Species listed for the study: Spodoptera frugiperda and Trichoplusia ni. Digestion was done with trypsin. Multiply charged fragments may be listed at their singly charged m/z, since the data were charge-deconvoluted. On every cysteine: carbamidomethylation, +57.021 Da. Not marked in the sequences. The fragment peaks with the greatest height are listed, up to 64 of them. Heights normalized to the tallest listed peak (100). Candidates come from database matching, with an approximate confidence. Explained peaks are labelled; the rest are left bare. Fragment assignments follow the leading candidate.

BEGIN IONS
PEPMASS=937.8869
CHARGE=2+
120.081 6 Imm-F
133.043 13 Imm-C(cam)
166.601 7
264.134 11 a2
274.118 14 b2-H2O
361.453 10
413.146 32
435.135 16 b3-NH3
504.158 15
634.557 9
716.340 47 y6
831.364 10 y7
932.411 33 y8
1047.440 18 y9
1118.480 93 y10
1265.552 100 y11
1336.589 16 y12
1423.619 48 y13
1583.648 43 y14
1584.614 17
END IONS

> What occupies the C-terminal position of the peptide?
Arginine [R].

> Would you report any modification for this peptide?
No, there is none to report.

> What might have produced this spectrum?
QYCSAFADTDSYFGSR 99%

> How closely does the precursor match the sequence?
m/z (calc) = 937.8861; error = +0.8 ppm.

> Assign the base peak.
The signal at m/z 1265.552 is annotated y11: the last 11 residues (FADTDSYFGSR), charge 1+.

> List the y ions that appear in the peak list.
y6, y7, y8, y9, y10, y11, y12, y13 and y14.